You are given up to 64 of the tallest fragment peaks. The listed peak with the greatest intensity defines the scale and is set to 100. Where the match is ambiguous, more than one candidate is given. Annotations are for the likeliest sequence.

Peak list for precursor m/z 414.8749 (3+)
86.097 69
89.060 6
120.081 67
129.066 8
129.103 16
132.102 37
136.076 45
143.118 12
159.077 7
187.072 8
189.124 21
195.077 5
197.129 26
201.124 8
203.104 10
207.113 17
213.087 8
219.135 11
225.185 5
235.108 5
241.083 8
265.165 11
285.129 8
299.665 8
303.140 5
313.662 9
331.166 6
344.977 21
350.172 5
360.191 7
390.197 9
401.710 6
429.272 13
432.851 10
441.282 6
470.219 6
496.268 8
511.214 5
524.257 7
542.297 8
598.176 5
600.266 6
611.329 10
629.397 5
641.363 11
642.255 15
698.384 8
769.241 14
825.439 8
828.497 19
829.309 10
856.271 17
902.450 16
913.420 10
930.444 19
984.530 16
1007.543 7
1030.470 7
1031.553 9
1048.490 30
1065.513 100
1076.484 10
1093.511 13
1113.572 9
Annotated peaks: [(132.102, "y1 +L"), (984.530, "y7"), (1113.572, "y8 +E"), (241.083, "b2-H2O"), (930.444, "b7-H2O"), (1093.511, "b8-H2O"), (611.329, "int(KRYY)"), (86.097, "imm L/I"), (136.076, "imm Y")]
Call: EENQKRYYL, very likely
Mods: none
Calculated monoisotopic mass: 1241.6041 Da
Matched intensity: 24%
Taxon: Homo sapiens
Precursor neutral mass: 1241.603 Da
Order taken from the database: N3-Y8

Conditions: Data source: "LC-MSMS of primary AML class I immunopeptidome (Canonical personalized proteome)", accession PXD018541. The material is from Homo sapiens. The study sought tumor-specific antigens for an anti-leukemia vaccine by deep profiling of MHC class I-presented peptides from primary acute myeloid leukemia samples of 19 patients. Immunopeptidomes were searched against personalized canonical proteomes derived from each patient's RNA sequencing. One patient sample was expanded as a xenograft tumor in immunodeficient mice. Sample conditions: material: xenograft tumor from NSG mouse; clinical group: acute myeloid leukemia; extract: MHC class I peptides. Measurement was carried out with no protease digestion. The data come from Q Exactive HF.